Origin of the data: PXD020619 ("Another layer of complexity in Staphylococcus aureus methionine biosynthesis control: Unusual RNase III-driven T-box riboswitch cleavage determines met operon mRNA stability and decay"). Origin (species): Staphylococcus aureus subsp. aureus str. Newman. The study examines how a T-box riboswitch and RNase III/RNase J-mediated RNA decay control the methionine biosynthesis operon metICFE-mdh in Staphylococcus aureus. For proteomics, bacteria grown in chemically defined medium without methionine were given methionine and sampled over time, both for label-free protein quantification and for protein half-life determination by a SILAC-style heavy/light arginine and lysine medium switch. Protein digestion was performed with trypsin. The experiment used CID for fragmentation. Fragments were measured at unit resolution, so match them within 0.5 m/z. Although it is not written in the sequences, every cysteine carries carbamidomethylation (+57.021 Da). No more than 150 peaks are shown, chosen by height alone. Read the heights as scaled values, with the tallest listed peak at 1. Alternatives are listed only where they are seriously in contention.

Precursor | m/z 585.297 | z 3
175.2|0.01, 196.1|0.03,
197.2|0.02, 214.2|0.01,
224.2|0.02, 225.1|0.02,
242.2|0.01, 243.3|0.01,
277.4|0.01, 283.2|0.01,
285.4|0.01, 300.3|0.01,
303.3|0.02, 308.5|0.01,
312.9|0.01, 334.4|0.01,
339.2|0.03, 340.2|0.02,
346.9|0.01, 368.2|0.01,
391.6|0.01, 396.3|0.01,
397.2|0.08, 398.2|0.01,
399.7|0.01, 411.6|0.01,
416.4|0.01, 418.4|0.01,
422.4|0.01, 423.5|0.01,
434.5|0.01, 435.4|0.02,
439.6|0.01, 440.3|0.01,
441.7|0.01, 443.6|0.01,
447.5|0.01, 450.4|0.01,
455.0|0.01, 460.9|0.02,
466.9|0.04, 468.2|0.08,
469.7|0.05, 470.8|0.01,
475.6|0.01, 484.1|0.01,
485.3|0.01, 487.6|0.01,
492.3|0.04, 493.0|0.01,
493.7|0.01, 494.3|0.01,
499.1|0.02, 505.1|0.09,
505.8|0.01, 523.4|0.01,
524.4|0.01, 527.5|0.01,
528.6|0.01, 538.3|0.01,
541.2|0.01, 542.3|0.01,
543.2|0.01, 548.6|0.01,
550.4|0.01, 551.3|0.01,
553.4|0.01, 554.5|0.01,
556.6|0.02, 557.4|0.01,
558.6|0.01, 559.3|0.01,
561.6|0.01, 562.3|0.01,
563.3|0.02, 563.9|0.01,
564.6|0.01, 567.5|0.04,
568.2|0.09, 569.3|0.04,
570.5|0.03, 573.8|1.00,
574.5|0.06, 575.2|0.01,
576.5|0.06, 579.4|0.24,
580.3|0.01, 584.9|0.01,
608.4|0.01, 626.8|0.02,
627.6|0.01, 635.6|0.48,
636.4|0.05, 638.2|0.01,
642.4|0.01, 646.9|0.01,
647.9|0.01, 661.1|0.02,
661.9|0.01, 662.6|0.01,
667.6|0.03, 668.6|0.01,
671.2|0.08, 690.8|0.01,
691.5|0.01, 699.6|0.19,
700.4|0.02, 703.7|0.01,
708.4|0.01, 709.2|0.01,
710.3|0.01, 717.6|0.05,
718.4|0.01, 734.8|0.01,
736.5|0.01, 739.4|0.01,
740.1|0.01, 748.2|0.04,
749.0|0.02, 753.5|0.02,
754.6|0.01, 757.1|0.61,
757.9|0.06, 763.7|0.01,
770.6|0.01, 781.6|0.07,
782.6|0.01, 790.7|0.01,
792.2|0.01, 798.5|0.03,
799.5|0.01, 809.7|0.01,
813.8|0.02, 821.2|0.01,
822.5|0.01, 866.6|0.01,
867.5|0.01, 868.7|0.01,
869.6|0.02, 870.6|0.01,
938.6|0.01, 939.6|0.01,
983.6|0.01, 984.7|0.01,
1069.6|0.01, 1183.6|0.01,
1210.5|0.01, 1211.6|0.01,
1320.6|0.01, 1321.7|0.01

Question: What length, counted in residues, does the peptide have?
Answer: 16 amino acid residues.

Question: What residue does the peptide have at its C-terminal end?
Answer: R, arginine.

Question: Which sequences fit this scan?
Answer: QIDGATGQNAMNHIKR [very high]

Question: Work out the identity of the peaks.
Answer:
303.3 → y2
667.6 → y5
798.5 → y6
492.3 → y8^2+
635.6 → y11^2+
671.2 → y12^2+
699.6 → y13^2+
466.9 → y13^3+
757.1 → y14^2+
505.1 → y14^3+
339.2 → b3-H2O
397.2 → b4-NH3
468.2 → b5-NH3
568.2 → b6-H2O
469.7 → b10-H2O^2+
717.6 → b14-H2O^2+
579.4 → precursor-H2O^3+
398.2 → b4-NH3 isotope
668.6 → y5 isotope
799.5 → y6 isotope